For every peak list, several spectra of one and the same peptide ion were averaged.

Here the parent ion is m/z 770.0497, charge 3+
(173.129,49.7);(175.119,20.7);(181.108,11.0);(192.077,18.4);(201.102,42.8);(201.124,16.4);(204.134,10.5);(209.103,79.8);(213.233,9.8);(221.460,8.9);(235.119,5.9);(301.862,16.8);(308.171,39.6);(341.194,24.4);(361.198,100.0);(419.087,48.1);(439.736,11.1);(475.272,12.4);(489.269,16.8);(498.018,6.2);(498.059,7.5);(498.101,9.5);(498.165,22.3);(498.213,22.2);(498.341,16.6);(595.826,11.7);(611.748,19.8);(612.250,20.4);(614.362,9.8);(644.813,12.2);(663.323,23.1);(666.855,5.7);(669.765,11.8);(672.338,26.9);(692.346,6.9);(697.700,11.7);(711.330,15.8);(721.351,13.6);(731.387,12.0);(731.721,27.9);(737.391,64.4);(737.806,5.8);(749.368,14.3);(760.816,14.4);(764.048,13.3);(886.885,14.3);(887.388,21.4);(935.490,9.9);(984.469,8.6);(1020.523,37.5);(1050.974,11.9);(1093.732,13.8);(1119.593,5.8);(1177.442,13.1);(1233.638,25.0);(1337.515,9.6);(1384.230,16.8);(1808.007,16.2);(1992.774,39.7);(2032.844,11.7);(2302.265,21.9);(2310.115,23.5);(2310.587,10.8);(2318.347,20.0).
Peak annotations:
prec-H3PO4^3+ 737.391
y10 1020.523
y12 1233.638
y3 341.194
y7 749.368
prec-H2O^3+ 764.048
b10^2+ 644.813
y2 204.134
b17^2+ 984.469
y6 692.346
y11 1119.593
y13^2+ 666.855
Plausible peptides: {"FERTKPH(ph)VNVGTIGHVDHGK": 0.90}
Mods: phosphorylation on H7 | Elemental formula: C98H155N32O31P | Calculated monoisotopic mass: 2307.1274 Da | Explained intensity: 18% | Cleavages seen: 8 of 19 | Residues whose order the peaks leave open: F1-H7, G11-I13, H15-D17, G19-K20

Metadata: Sampled organism(s): Escherichia coli. Fragmentation used: HCD.